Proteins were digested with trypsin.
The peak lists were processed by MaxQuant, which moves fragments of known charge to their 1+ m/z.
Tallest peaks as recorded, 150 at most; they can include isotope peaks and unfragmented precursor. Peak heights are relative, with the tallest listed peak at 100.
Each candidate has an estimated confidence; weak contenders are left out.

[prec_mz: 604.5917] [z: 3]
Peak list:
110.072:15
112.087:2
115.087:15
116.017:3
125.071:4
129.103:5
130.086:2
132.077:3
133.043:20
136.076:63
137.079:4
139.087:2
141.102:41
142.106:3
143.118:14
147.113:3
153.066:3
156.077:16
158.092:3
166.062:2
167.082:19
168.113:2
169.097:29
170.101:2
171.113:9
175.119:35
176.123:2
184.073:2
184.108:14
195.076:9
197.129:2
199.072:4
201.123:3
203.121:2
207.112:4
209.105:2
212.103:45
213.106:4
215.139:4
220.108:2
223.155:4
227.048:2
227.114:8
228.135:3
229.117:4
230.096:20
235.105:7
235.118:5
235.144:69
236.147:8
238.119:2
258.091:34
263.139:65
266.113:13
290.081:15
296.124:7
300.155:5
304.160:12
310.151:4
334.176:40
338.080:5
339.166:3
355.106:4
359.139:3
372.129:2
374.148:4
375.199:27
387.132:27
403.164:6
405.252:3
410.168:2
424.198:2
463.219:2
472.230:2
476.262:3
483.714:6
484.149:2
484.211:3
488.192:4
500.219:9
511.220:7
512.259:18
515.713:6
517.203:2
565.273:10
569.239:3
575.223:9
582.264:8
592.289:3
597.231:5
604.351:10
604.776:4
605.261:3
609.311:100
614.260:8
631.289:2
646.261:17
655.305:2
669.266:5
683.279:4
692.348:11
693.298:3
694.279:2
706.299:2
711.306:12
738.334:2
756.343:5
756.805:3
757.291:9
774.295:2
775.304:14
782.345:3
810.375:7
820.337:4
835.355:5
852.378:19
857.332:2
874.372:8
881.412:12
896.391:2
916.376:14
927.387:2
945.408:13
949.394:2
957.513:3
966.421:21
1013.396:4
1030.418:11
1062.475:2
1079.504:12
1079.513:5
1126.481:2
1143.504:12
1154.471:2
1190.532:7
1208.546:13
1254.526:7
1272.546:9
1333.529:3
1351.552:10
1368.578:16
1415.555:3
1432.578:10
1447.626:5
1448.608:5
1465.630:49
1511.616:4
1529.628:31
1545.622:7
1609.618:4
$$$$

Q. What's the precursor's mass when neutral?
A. 1810.753 Da, i.e. (m/z − 1.00728) × 3.

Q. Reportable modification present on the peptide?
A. Yes; carbamidomethylation on C5, carbamidomethylation on C9 and oxidation on M10.

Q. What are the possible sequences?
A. APNPC(cam)ELNC(cam)M(ox)PHAER
Probability correct: 0.99

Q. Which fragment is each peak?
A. 175.119 -> y(1) | 304.160 -> y(2) | 375.199 -> y(3) | 512.259 -> y(4) | 609.311 -> y(5) | 756.343 -> y(6) | 916.376 -> y(7) | 1030.418 -> y(8) | 515.713 -> y(8)(2+) | 1143.504 -> y(9) | 1272.546 -> y(10) | 1432.578 -> y(11) | 1529.628 -> y(12) | 169.097 -> b(2) | 669.266 -> b(6) | 782.345 -> b(7) | 896.391 -> b(8) | 158.092 -> y(1)-NH3 | 592.289 -> y(5)-NH3 | 692.348 -> y(6)-CH4SO | 738.334 -> y(6)-H2O | 852.378 -> y(7)-CH4SO | 966.421 -> y(8)-CH4SO | 1013.396 -> y(8)-NH3 | 483.714 -> y(8)-CH4SO(2+) | 1079.504 -> y(9)-CH4SO | 1126.481 -> y(9)-NH3 | 1208.546 -> y(10)-CH4SO | 1254.526 -> y(10)-H2O | 1368.578 -> y(11)-CH4SO | 1415.555 -> y(11)-NH3 | 1465.630 -> y(12)-CH4SO | 1511.616 -> y(12)-H2O | 756.805 -> y(12)-NH3(2+) | 266.113 -> b(3)-NH3 | 141.102 -> a(2) | 387.132 -> int PC(cam)E | 403.164 -> int C(cam)EL | 500.219 -> int PC(cam)EL | 614.260 -> int PC(cam)ELN | 774.295 -> int PC(cam)ELNC(cam) | 110.072 -> immonium H | 112.087 -> immonium R-NH3 | 133.043 -> immonium C(cam) | 142.106 -> a(2) isotope | 170.101 -> b(2) isotope | 176.123 -> y(1) isotope | 484.211 -> y(8)-CH4SO(2+) isotope

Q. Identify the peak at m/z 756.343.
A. For m/z 756.343, the assignment is y(6): the last 6 residues (MPHAER), charge 1+.